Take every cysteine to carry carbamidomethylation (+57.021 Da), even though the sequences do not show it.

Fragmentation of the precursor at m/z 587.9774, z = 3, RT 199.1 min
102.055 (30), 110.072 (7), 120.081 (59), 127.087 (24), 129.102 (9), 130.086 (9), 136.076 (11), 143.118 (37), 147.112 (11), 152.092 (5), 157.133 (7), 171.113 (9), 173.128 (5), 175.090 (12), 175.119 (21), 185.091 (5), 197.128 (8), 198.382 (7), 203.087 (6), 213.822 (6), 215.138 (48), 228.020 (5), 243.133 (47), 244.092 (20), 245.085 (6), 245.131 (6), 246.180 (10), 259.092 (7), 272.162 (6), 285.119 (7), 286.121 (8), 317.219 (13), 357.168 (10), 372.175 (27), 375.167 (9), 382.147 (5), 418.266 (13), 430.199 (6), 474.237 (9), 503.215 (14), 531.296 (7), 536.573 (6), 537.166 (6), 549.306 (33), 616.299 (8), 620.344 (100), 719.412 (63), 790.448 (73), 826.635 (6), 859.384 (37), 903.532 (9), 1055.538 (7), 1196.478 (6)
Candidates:
1. LEEMINELAVAMTAVK 99%
PTMs: none
Chemical formula: C76H132N18O25S2
Precursor mass error: +2.9 ppm
Share of listed intensity explained: 73%
Bonds covered: 13 of 15
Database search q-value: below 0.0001
Protein match: Transmembrane emp24 domain-containing protein 2 (TMED2, Q15363)
Location: 130-145
Taxon: Homo sapiens
Measured neutral mass: 1760.910 Da
Peaks accounted for:
102.055 30 imm. E
110.072 7 unassigned
120.081 59 unassigned
127.087 24 unassigned
129.102 9 y1-18
130.086 9 y1-17
136.076 11 unassigned
143.118 37 internal-AV-28
147.112 11 y1
152.092 5 unassigned
157.133 7 unassigned
171.113 9 internal-AV
173.128 5 unassigned
175.090 12 internal-AM-28
175.119 21 unassigned
185.091 5 unassigned
197.128 8 unassigned
198.382 7 unassigned
203.087 6 internal-AM
213.822 6 unassigned
215.138 48 a2
228.020 5 unassigned
243.133 47 b2
244.092 20 internal-NE
245.085 6 unassigned
245.131 6 internal-MI
246.180 10 y2
259.092 7 internal-EE
272.162 6 internal-TAV
285.119 7 unassigned
286.121 8 unassigned
317.219 13 y3
357.168 10 unassigned
372.175 27 b3
375.167 9 internal-AMTA
382.147 5 unassigned
418.266 13 y4
430.199 6 unassigned
474.237 9 unassigned
503.215 14 b4
531.296 7 y5-18
536.573 6 unassigned
537.166 6 unassigned
549.306 33 y5
616.299 8 b5
620.344 100 y6
719.412 63 y7
790.448 73 y8
826.635 6 unassigned
859.384 37 b7
903.532 9 y9
1055.538 7 unassigned
1196.478 6 unassigned

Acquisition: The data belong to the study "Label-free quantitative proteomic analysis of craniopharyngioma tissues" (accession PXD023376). The specimen is from Homo sapiens. Sample conditions: material: tumor tissue; clinical group: papillary craniopharyngioma. The peptides come from proteins digested with trypsin. Spectra from Q Exactive Plus, fragmentation method HCD.